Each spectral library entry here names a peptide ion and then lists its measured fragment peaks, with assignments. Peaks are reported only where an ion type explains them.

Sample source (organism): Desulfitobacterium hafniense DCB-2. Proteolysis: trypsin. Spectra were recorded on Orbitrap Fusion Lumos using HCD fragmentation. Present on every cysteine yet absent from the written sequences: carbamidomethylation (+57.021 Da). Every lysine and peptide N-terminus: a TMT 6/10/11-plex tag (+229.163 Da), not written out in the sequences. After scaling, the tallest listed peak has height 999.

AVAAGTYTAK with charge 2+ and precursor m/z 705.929
136.0770 79 immonium Y
230.1723 999 tag ion
273.2149 249 a1
301.2102 418 b1
372.2846 114 a2
376.2794 197 y1
400.2797 246 b2
447.3171 97 y2
471.3178 194 b3
542.3552 109 b4
548.3652 83 y3
599.3770 81 b5
700.4248 71 b6
869.4995 46 y6
Conf.: 99%

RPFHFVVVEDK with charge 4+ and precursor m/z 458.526
102.0559 119 immonium E
110.0723 293 immonium H
120.0819 414 immonium F
201.1252 77 int(VE-28)
229.1202 32 int(VE)
230.1722 379 tag ion
315.7025 38 b3^2
375.7199 76 b4-17^2
376.2793 746 y1
384.2328 999 b4^2
449.2545 79 b5-17^2
491.3071 690 y2
498.7900 31 b6-17^2
507.3025 993 b6^2
556.8367 287 b7^2
602.3400 209 y3-18
602.4012 29 a3
606.3717 37 b8^2
613.3705 82 b3-17
620.3504 598 y3
630.3976 34 b3
719.4198 129 y4
739.4633 36 a4
750.4313 34 b4-17
767.4568 179 b4
914.5274 57 b5
1013.5970 31 b6
Conf.: 99%